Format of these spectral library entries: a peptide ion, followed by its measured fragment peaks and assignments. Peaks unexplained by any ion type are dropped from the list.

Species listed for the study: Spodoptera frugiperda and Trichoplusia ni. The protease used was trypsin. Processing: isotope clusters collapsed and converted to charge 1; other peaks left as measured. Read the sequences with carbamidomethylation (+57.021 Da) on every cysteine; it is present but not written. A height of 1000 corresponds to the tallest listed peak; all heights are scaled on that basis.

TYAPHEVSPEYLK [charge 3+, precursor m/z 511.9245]
moz = 129.1024; int = 118; ann = y1-H2O / moz = 130.0862; int = 70; ann = y1-NH3 / moz = 136.0760; int = 363; ann = Y immonium / moz = 141.1020; int = 54; ann = AP-CO internal / moz = 147.1128; int = 227; ann = y1
moz = 169.0977; int = 41; ann = AP internal / moz = 235.1182; int = 153; ann = PH internal / moz = 237.1233; int = 1000; ann = a2 / moz = 239.1142; int = 38; ann = HE-CO internal / moz = 260.1969; int = 135; ann = y2
moz = 265.1190; int = 141; ann = b2 / moz = 267.1088; int = 136; ann = HE internal / moz = 306.1551; int = 35; ann = APH internal / moz = 364.1642; int = 45; ann = PHE internal / moz = 423.2596; int = 57; ann = y3
moz = 649.3602; int = 174; ann = y5 / moz = 736.3893; int = 325; ann = y6 / moz = 835.4626; int = 222; ann = y7 / moz = 964.5008; int = 442; ann = y8 / moz = 1101.5563; int = 990; ann = y9
moz = 1198.6176; int = 613; ann = y10 / moz = 1269.6490; int = 373; ann = y11 / moz = 1432.7148; int = 127; ann = y12
Estimated probability: 99%

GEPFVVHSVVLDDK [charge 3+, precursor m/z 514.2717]
moz = 120.0813; int = 36; ann = F immonium / moz = 129.1027; int = 79; ann = y1-H2O / moz = 130.0866; int = 57; ann = y1-NH3 / moz = 147.1132; int = 126; ann = y1 / moz = 159.0768; int = 445; ann = a2
moz = 187.0717; int = 274; ann = b2 / moz = 217.1339; int = 270; ann = PF-CO internal / moz = 219.1499; int = 47; ann = FV-CO internal / moz = 237.1347; int = 37; ann = VH internal / moz = 244.1301; int = 35; ann = y2-H2O
moz = 245.1294; int = 337; ann = PF internal / moz = 247.1445; int = 57; ann = FV internal / moz = 262.1401; int = 527; ann = y2 / moz = 324.1669; int = 36; ann = VHS internal / moz = 336.2039; int = 33; ann = VVH internal
moz = 344.1974; int = 328; ann = PFV internal / moz = 377.1674; int = 134; ann = y3 / moz = 423.2372; int = 89; ann = VVHS internal / moz = 443.2682; int = 105; ann = PFVV internal / moz = 483.2746; int = 45; ann = FVVH internal
moz = 490.2515; int = 167; ann = y4 / moz = 580.3248; int = 260; ann = PFVVH internal / moz = 589.3201; int = 290; ann = y5 / moz = 667.3571; int = 233; ann = PFVVHS internal / moz = 688.3893; int = 149; ann = y6
moz = 775.4208; int = 455; ann = y7 / moz = 894.4679; int = 132; ann = y8-H2O / moz = 912.4805; int = 746; ann = y8 / moz = 993.5378; int = 58; ann = y9-H2O / moz = 1011.5489; int = 474; ann = y9
moz = 1110.6174; int = 318; ann = y10 / moz = 1239.6774; int = 85; ann = y11-H2O / moz = 1257.6864; int = 452; ann = y11 / moz = 1336.7281; int = 304; ann = y12-H2O / moz = 1354.7388; int = 1000; ann = y12
Estimated probability: 99%